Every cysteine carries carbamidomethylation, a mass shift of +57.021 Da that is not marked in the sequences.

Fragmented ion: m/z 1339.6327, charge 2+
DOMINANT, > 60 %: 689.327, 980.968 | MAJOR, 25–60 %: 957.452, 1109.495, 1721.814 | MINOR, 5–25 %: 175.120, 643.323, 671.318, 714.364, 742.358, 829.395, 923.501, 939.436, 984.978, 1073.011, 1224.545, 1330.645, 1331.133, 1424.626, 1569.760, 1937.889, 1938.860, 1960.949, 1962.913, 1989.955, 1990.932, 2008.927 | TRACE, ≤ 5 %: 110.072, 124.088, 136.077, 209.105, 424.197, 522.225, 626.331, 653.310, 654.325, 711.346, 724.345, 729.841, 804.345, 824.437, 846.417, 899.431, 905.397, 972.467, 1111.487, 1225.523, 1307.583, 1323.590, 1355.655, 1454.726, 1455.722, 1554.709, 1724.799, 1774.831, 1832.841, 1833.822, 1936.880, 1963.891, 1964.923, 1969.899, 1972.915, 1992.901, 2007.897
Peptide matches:
  VGETFHASQPSLTVDGFTDPSNSER (99%)
PTMs: none
Molecular formula: C114H172N32O43
Theoretical neutral mass: 2677.2256 Da
Mass error: +9.4 ppm
Share of listed intensity explained: 69%
From protein: Mothers against decapentaplegic homolog 2 (SMAD2, Q15796)
Location: 286-310
Organism: Homo sapiens
Measured neutral mass: 2677.251 Da
Annotated peaks: 110.072 imm H | 175.120 y1 | 209.105 internal-HA | 424.197 internal-HASQ | 643.323 a6 | 653.310 b6-H2O | 671.318 b6 | 689.327 y6 | 714.364 a7 | 724.345 b7-H2O | 742.358 b7 | 804.345 y7 | 829.395 b8 | 905.397 y8 | 939.436 b9-H2O | 957.452 b9 | 1073.011 y20++ | 1109.495 y10 | 1224.545 y11 | 1323.590 y12 | 1330.645 precursor-H2O++ | 1331.133 precursor-NH3++ | 1355.655 b13 | 1424.626 y13 | 1454.726 b14 | 1455.722 b14 M+1 | 1569.760 b15 | 1721.814 y16 | 1832.841 y17-NH3 | 1936.880 y18 | 1937.889 y18 M+1 | 1972.915 b19-NH3 | 1989.955 b19 | 1990.932 y19-NH3 | 2007.897 y19

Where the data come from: Origin (species): Homo sapiens. The sample: extract: whole proteome; method: triplex SILAC (light/medium/heavy), basic reversed-phase fractionation, Q Exactive; silac mix: light lenalidomide 1 uM, medium lenalidomide 10 uM, heavy DMSO; fraction: 03. The digestion used trypsin. Fragmentation = HCD.